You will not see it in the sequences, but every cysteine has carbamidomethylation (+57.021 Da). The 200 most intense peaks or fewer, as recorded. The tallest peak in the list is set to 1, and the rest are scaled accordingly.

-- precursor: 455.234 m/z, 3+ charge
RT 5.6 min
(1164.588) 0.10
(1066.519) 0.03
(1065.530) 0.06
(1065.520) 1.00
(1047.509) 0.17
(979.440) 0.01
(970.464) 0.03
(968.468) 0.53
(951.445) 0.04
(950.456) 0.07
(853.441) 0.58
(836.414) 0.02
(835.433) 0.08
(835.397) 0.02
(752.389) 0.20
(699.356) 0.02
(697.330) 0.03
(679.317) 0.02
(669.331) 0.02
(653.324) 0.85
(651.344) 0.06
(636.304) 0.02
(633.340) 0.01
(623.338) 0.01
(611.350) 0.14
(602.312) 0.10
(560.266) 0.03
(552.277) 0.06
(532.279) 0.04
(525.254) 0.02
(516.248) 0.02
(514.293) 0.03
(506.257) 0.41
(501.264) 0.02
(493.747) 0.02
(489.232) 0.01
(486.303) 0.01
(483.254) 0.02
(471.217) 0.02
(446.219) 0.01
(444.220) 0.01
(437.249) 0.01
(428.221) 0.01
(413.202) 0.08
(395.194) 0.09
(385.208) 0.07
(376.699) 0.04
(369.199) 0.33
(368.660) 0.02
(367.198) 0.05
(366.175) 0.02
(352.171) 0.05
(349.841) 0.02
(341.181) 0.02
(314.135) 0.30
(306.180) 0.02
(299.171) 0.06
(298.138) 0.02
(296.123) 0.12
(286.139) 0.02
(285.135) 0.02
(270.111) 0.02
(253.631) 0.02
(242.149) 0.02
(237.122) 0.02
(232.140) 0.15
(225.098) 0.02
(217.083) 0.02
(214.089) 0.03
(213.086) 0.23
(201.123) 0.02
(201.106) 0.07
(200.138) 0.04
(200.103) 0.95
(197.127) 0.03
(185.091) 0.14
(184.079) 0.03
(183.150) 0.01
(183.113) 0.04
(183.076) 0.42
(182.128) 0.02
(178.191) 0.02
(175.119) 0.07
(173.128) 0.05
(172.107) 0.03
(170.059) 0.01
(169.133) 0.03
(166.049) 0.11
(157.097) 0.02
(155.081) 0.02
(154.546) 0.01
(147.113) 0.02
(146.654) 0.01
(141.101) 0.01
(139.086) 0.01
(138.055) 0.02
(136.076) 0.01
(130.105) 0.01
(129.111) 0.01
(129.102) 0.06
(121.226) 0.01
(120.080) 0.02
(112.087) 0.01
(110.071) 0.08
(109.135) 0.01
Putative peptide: AQVPDTVFHHGR
Conf.: 99%
Next best: -
Modifications: none | Monoisotopic mass: 1362.6793 Da | Share of listed intensity explained: 82% | Bonds covered: 10 of 11 | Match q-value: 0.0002 | Residues the ladder does not order: A1-Q2
Labelled peaks:
  1065.520 y(9)
  200.103 b(2)
  653.324 y(5)
  853.441 y(7)
  968.468 y(8)
  183.076 b(2)-NH3
  506.257 y(4)
  369.199 y(3)
  314.135 int PDT
  213.086 int PD
  752.389 y(6)
  1047.509 y(9)-H2O
  232.140 y(2)
  185.091 int PD-CO
  296.123 int PDT-H2O
  1164.588 y(10)
  413.202 int VPDT
  110.071 imm H
  835.433 y(7)-H2O
  201.106 b(2) M+1
  175.119 y(1)
  950.456 y(8)-H2O
  299.171 b(3)
  173.128 int TV-CO
  352.171 y(3)-NH3
  183.113 int TV-H2O
  376.699 y(6)(2+)
  951.445 y(8)-NH3
  184.079 b(2)-NH3 M+1
  172.107 a(2)
  697.330 int PDTVFH
  1066.519 y(9) M+1
  214.089 int PD M+1
  197.127 int VP
  169.133 int VP-CO
  560.266 int PDTVF
  253.631 y(4)(2+)
  120.080 imm F
  201.123 int TV
  217.083 int DT
  836.414 y(7)-NH3
  636.304 y(5)-NH3
  285.135 int FH
  489.232 y(4)-NH3
  129.111 imm R
  112.087 imm R-NH3

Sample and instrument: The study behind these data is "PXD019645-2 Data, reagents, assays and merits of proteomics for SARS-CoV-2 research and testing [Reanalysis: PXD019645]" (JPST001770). enzyme=trypsin. Instrument = Orbitrap Fusion Lumos.